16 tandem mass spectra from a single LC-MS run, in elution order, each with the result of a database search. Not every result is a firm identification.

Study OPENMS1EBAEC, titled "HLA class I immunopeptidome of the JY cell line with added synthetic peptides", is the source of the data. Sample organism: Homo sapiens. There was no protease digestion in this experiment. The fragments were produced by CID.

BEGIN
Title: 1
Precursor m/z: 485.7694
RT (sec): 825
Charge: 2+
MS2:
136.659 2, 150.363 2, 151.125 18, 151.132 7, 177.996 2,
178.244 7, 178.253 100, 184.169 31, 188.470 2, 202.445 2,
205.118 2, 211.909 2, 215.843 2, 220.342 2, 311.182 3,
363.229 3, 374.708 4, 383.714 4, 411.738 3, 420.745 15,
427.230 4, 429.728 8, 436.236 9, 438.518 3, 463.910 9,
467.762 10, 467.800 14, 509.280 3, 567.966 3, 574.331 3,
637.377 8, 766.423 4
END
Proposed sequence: GPRPTKESV
P(correct): 85%
Could also be: something else (prob. 15%)
Marked peaks:
| m/z | ion |
|---|---|
| 205.118 | y2 |
| 311.182 | b3 |
| 374.708 | b7-H2O++ |
| 383.714 | b7++ |
| 427.230 | b8++ |
| 509.280 | b5 |
| 637.377 | b6 |
| 766.423 | b7 |

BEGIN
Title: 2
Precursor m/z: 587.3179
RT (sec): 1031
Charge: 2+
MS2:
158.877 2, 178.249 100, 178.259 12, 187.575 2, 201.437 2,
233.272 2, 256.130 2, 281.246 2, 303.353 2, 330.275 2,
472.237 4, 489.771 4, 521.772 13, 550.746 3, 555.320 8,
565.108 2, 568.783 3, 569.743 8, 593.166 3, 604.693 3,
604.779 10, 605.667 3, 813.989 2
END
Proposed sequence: none found

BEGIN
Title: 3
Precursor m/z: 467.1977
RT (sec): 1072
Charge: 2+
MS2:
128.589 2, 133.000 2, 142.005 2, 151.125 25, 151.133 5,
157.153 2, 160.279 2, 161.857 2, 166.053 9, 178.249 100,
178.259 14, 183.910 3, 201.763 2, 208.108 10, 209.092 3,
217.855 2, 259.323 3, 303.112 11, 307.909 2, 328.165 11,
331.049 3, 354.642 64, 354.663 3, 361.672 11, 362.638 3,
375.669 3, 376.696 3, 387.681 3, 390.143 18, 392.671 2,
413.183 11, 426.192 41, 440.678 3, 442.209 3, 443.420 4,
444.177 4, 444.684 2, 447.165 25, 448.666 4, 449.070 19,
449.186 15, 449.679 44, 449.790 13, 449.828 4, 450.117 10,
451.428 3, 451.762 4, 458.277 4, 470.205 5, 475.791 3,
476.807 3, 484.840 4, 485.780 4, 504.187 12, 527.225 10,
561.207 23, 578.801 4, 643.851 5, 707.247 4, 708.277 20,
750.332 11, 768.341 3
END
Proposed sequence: QPFGGGSHM[+15.9949]
P(correct): 99%
Marked peaks:
| m/z | ion |
|---|---|
| 166.053 | y1 |
| 208.108 | b2-H2O |
| 209.092 | b2-NH3 |
| 303.112 | y2 |
| 354.642 | y7++ |
| 375.669 | b8-H2O++ |
| 390.143 | y3 |
| 413.183 | b4-NH3 |
| 447.165 | y4 |
| 470.205 | b5-NH3 |
| 504.187 | y5 |
| 527.225 | b6-NH3 |
| 561.207 | y6 |
| 708.277 | y7 |
| 750.332 | b8-H2O |
| 768.341 | b8 |

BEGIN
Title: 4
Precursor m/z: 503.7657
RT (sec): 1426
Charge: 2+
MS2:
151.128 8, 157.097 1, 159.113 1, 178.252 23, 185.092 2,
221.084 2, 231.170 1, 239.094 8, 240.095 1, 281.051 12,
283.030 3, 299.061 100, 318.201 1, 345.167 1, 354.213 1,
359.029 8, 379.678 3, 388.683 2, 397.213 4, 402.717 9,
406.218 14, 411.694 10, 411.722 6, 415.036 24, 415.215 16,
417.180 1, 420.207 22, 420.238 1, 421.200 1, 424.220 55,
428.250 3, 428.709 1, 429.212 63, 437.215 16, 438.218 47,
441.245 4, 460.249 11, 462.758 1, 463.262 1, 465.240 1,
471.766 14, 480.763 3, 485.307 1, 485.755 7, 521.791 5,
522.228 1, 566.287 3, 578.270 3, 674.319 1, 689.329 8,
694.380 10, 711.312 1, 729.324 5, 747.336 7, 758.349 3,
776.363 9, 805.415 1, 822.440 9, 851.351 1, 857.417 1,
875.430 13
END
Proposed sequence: SPQKTM[+15.9949]SVL
P(correct): 99%
Marked peaks:
| m/z | ion |
|---|---|
| 157.097 | a2 |
| 185.092 | b2 |
| 231.170 | y2 |
| 318.201 | y3 |
| 345.167 | b6++ |
| 354.213 | int PQK |
| 379.678 | b7-H2O++ |
| 388.683 | b7++ |
| 402.717 | y7-H2O++ |
| 411.722 | y7++ |
| 424.220 | b4-NH3 |
| 428.250 | y8-CH4SO++ |
| 429.212 | b8-H2O++ |
| 438.218 | b8++ |
| 441.245 | b4 |
| 460.249 | y8++ |
| 465.240 | y4 |
| 471.766 | precursor-CH4SO++ |
| 566.287 | y5 |
| 689.329 | b6 |
| 694.380 | y6 |
| 758.349 | b7-H2O |
| 776.363 | b7 |
| 805.415 | y7-NH3 |
| 822.440 | y7 |
| 857.417 | b8-H2O |
| 875.430 | b8 |

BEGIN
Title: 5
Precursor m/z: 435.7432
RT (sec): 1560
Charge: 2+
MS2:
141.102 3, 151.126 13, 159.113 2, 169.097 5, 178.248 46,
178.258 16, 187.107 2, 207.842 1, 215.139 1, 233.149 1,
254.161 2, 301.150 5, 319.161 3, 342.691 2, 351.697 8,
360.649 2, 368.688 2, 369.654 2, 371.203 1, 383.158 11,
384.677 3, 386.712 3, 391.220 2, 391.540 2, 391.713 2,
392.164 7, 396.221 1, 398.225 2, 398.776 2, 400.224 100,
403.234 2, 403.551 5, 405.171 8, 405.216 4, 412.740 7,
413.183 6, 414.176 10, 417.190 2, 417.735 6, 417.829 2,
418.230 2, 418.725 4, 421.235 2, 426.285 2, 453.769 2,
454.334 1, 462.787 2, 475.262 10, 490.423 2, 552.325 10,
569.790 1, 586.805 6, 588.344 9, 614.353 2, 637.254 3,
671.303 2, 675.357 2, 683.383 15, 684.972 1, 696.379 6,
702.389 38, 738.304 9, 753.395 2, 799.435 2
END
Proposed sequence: APNLRGSGV
P(correct): 99%
Marked peaks:
| m/z | ion |
|---|---|
| 141.102 | a2 |
| 169.097 | b2 |
| 301.150 | y4-H2O |
| 319.161 | y4 |
| 342.691 | y7-H2O++ |
| 351.697 | y7++ |
| 368.688 | b8-NH3++ |
| 391.220 | y8-H2O++ |
| 391.713 | y8-NH3++ |
| 396.221 | b4 |
| 400.224 | y8++ |
| 475.262 | y5 |
| 552.325 | b5 |
| 588.344 | y6 |
| 696.379 | b7 |
| 702.389 | y7 |
| 753.395 | b8 |
| 799.435 | y8 |

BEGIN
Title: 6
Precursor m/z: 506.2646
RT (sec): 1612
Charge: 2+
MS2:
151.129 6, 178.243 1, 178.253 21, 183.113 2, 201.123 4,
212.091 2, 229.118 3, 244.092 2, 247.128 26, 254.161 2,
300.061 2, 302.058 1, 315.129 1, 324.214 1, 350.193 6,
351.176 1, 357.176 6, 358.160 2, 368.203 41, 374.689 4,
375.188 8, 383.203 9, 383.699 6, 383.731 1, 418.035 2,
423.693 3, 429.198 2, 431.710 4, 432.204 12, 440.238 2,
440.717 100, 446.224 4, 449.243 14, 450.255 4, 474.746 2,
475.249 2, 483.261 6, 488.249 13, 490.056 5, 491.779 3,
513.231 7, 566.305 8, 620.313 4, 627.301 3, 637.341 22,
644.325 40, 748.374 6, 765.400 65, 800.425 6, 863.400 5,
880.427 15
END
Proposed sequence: NPRPTAQDL
P(correct): 99%
Marked peaks:
| m/z | ion |
|---|---|
| 229.118 | y2-H2O |
| 244.092 | int QD |
| 247.128 | y2 |
| 254.161 | int PR |
| 315.129 | int AQD |
| 350.193 | b3-H2O |
| 351.176 | b3-NH3 |
| 357.176 | y3-H2O |
| 358.160 | y3-NH3 |
| 368.203 | b3 |
| 374.689 | b7-NH3++ |
| 375.188 | y3 |
| 383.203 | b7++ |
| 429.198 | y4-NH3 |
| 431.710 | b8-H2O++ |
| 432.204 | b8-NH3++ |
| 440.238 | y8-H2O++ |
| 440.717 | b8++ |
| 446.224 | y4 |
| 449.243 | y8++ |
| 513.231 | int PTAQD |
| 566.305 | b5 |
| 620.313 | b6-NH3 |
| 627.301 | y6-NH3 |
| 637.341 | b6 |
| 644.325 | y6 |
| 748.374 | b7-NH3 |
| 765.400 | b7 |
| 800.425 | y7 |
| 863.400 | b8-NH3 |
| 880.427 | b8 |

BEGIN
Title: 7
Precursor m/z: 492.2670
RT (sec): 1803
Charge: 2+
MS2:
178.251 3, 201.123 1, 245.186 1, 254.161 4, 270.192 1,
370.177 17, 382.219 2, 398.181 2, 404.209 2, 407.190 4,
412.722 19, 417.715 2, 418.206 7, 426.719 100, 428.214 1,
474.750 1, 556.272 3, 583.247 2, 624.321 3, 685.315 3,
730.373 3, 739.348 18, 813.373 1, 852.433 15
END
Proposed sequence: RPQGGQDIL
P(correct): 99%
Marked peaks:
| m/z | ion |
|---|---|
| 245.186 | y2 |
| 254.161 | b2 |
| 370.177 | b7++ |
| 382.219 | b3 |
| 417.715 | b8-H2O++ |
| 418.206 | b8-NH3++ |
| 426.719 | b8++ |
| 583.247 | int PQGGQD |
| 624.321 | b6 |
| 730.373 | y7 |
| 739.348 | b7 |
| 852.433 | b8 |

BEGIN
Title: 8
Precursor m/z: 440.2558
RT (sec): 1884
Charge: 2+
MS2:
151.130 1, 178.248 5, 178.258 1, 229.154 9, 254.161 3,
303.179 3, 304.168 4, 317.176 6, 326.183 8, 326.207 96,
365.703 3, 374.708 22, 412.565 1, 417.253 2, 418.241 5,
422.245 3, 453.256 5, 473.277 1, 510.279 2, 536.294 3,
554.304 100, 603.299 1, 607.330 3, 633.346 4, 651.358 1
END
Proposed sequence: none found

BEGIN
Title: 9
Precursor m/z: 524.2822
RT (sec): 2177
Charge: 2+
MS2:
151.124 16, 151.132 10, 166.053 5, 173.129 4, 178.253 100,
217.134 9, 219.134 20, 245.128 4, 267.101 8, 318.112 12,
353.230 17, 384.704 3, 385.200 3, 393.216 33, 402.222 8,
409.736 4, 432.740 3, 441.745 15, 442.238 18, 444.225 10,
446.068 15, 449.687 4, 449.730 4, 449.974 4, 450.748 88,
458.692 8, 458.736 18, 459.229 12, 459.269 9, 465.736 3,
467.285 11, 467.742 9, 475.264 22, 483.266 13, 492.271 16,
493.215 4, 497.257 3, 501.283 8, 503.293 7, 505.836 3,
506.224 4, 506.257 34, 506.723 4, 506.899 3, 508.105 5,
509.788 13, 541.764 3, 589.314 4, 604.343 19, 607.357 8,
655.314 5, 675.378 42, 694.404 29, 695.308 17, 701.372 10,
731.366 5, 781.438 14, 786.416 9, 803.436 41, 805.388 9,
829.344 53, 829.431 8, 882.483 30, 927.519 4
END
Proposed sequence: FPQATRQSL
P(correct): 99%
Marked peaks:
| m/z | ion |
|---|---|
| 217.134 | a2 |
| 219.134 | y2 |
| 245.128 | b2 |
| 393.216 | y7-H2O++ |
| 402.222 | y7++ |
| 441.745 | y8-H2O++ |
| 442.238 | y8-NH3++ |
| 444.225 | b4 |
| 449.730 | b8-H2O++ |
| 450.748 | y8++ |
| 458.736 | b8++ |
| 503.293 | y4 |
| 604.343 | y5 |
| 675.378 | y6 |
| 701.372 | b6 |
| 786.416 | y7-NH3 |
| 803.436 | y7 |
| 829.431 | b7 |
| 882.483 | y8-H2O |

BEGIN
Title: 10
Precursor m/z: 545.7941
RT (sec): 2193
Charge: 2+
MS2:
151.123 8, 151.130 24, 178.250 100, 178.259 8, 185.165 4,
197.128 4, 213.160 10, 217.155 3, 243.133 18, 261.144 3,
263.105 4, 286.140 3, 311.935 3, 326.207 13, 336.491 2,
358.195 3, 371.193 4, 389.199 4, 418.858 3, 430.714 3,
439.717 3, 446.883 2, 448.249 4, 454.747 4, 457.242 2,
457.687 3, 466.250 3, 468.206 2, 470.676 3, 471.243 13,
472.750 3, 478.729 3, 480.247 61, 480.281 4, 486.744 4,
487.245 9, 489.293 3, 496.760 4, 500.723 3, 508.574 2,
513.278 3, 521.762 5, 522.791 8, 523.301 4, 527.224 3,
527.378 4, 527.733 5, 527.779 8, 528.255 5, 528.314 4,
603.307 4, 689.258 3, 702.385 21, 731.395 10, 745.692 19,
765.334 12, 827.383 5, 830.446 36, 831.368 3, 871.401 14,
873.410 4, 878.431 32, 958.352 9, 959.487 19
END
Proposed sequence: VLM[+15.9949]KDVQEI
P(correct): 99%
Marked peaks:
| m/z | ion |
|---|---|
| 185.165 | a2 |
| 213.160 | b2 |
| 243.133 | y2-H2O |
| 261.144 | y2 |
| 371.193 | y3-H2O |
| 389.199 | y3 |
| 430.714 | y7-H2O++ |
| 439.717 | y7++ |
| 471.243 | y4-NH3 |
| 480.247 | b8++ |
| 702.385 | b6 |
| 731.395 | y6 |
| 830.446 | b7 |
| 878.431 | y7 |
| 959.487 | b8 |

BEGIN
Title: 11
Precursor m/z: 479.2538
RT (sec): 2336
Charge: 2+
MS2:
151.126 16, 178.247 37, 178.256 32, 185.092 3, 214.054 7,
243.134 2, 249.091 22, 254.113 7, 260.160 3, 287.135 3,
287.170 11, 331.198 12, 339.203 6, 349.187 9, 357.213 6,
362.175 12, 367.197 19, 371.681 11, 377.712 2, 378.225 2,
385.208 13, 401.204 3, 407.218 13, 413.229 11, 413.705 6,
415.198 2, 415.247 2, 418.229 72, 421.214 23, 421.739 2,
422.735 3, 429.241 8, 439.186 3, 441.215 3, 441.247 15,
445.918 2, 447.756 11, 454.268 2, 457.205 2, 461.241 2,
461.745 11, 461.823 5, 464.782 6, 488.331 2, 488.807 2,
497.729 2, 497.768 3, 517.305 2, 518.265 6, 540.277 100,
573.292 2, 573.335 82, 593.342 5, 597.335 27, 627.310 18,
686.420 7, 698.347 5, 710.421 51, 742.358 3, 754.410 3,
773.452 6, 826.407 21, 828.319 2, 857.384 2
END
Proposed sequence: SPQQVSAQL
P(correct): 99%
Marked peaks:
| m/z | ion |
|---|---|
| 185.092 | b2 |
| 243.134 | y2-NH3 |
| 260.160 | y2 |
| 287.135 | int SAQ |
| 331.198 | y3 |
| 401.204 | y4-NH3 |
| 418.229 | y4 |
| 540.277 | b5 |
| 627.310 | b6 |
| 698.347 | b7 |
| 826.407 | b8 |
Looks chimeric with: TM[+15.9949]LGVSHVV/2 at m/z 479.75, with b2 249.091, b3 362.175, y4 441.247, b5 518.265, y6 597.335, y7 710.421, b7 742.358

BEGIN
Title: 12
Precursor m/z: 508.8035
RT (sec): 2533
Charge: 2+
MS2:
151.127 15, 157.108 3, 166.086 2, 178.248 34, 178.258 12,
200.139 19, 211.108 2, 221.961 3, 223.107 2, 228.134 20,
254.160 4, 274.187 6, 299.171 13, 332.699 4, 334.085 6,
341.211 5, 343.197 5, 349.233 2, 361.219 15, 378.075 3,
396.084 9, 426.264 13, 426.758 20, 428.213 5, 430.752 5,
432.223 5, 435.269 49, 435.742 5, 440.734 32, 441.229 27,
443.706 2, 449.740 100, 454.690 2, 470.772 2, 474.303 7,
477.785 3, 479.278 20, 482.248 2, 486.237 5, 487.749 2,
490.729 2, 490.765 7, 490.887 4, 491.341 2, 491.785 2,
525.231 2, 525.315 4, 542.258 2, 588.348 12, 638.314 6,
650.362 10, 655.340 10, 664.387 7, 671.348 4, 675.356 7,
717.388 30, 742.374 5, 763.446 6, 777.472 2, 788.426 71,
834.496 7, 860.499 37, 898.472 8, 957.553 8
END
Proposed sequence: RPLGTRLGF
P(correct): 90%
Marked peaks:
| m/z | ion |
|---|---|
| 166.086 | y1 |
| 223.107 | y2 |
| 254.160 | b2 |
| 332.699 | b6-NH3++ |
| 341.211 | b6++ |
| 349.233 | b3-H2O |
| 426.264 | b8++ |
| 430.752 | y8++ |
| 525.315 | b5 |
| 650.362 | y6 |
| 664.387 | b6-NH3 |
| 763.446 | y7 |
| 777.472 | b7-NH3 |
| 834.496 | b8-NH3 |
| 860.499 | y8 |
Looks chimeric with: NLAENISRV/2 at m/z 508.28, with b2 228.134, y2 274.187, b3 299.171, y3 361.219, b4 428.213, y4 474.303, b5 542.258, y5 588.348, b6 655.340, y6 717.388, b7 742.374, y7 788.426, b8 898.472

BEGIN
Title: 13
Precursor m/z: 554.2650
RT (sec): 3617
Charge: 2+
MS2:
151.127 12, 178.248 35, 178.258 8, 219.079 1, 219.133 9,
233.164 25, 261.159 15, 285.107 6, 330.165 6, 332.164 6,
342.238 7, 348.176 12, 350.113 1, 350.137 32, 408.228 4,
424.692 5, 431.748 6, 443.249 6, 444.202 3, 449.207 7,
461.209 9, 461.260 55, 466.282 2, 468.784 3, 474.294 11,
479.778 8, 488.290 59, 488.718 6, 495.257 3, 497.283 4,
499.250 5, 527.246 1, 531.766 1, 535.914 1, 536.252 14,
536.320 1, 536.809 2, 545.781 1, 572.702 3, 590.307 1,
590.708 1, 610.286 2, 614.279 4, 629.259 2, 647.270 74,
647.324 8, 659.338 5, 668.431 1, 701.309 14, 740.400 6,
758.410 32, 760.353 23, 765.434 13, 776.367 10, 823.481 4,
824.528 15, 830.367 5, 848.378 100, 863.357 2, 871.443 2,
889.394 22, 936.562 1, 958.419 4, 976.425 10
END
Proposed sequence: AM[+15.9949]IEGEIESL
P(correct): 99%
Marked peaks:
| m/z | ion |
|---|---|
| 219.079 | b2 |
| 219.133 | y2 |
| 330.165 | y3-H2O |
| 332.164 | b3 |
| 348.176 | y3 |
| 443.249 | y4-H2O |
| 461.209 | b4 |
| 461.260 | y4 |
| 590.307 | y5 |
| 629.259 | b6-H2O |
| 647.270 | b6 |
| 647.324 | y6 |
| 760.353 | b7 |
| 776.367 | y7 |
| 871.443 | y8-H2O |
| 889.394 | b8 |
| 958.419 | b9-H2O |
| 976.425 | b9 |
Looks chimeric with: FIFSDTHEL/2 at m/z 554.77, with b2 261.159, b3 408.228, b4 495.257, y4 499.250, b5 610.286, y5 614.279, y6 701.309, y7 848.378

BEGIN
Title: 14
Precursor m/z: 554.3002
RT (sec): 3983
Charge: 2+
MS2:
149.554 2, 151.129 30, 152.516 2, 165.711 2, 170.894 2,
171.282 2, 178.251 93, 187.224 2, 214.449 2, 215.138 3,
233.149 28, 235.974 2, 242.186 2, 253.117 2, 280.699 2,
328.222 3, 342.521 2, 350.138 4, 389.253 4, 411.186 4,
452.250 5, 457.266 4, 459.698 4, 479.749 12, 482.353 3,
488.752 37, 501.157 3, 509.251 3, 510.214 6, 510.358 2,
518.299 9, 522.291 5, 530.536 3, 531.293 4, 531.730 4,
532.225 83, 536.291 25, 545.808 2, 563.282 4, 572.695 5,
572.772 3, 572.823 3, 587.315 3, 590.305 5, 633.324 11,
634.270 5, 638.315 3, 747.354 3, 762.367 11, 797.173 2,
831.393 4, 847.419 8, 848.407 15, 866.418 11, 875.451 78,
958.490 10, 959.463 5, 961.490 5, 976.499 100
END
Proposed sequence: KLFEDELTL
P(correct): 99%
Marked peaks:
| m/z | ion |
|---|---|
| 215.138 | y2-H2O |
| 233.149 | y2 |
| 242.186 | b2 |
| 328.222 | y3-H2O |
| 389.253 | b3 |
| 457.266 | y4-H2O |
| 479.749 | b8-H2O++ |
| 488.752 | b8++ |
| 518.299 | b4 |
| 590.305 | y5 |
| 633.324 | b5 |
| 762.367 | b6 |
| 848.407 | y7-H2O |
| 866.418 | y7 |
| 875.451 | b7 |
| 958.490 | b8-H2O |
| 959.463 | b8-NH3 |
| 961.490 | y8-H2O |
| 976.499 | b8 |

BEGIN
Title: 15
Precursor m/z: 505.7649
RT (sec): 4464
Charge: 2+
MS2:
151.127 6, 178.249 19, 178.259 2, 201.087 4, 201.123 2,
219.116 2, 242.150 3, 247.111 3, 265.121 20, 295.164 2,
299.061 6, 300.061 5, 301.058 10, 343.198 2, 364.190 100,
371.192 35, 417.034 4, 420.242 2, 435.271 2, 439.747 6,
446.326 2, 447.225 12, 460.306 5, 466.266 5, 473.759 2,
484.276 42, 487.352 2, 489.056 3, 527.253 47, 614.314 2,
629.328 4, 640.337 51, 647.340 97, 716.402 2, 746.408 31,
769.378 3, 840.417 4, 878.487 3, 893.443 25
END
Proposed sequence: GLAELYVM[+15.9949]V
P(correct): 98%
Marked peaks:
| m/z | ion |
|---|---|
| 201.087 | int AE |
| 201.123 | y2-CH4SO |
| 242.150 | b3 |
| 247.111 | y2-H2O |
| 265.121 | y2 |
| 343.198 | a4 |
| 364.190 | y3 |
| 371.192 | b4 |
| 466.266 | b5-H2O |
| 484.276 | b5 |
| 527.253 | y4 |
| 629.328 | b6-H2O |
| 640.337 | y5 |
| 647.340 | b6 |
| 746.408 | b7 |
| 769.378 | y6 |
| 840.417 | y7 |
| 893.443 | b8 |

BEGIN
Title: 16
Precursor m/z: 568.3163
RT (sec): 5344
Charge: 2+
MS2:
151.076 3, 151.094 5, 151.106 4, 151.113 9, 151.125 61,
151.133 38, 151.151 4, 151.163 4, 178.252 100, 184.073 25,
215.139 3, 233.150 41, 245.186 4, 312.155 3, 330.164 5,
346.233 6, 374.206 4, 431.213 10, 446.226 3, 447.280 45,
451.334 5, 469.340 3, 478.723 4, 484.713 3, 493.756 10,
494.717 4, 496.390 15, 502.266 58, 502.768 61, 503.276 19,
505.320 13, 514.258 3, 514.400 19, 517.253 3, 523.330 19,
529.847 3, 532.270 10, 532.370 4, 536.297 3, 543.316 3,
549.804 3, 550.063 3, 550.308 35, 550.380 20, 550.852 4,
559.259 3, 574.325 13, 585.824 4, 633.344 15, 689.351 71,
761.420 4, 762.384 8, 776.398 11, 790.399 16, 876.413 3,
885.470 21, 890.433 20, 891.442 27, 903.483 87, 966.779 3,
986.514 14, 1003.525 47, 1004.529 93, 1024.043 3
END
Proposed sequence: LLFEADTITL
P(correct): 99%
Marked peaks:
| m/z | ion |
|---|---|
| 215.139 | y2-H2O |
| 233.150 | y2 |
| 312.155 | int DTI-H2O |
| 330.164 | int DTI |
| 346.233 | y3 |
| 431.213 | int DTIT |
| 447.280 | y4 |
| 574.325 | b5 |
| 633.344 | y6 |
| 689.351 | b6 |
| 762.384 | y7 |
| 790.399 | b7 |
| 885.470 | b8-H2O |
| 891.442 | y8-H2O |
| 903.483 | b8 |
| 986.514 | b9-H2O |
| 1004.529 | b9 |
Looks chimeric with: IPYTGPFNLL/2 at m/z 567.81, with y2 245.186, b3 374.206, y7 761.420, b7 776.398, b9 1003.525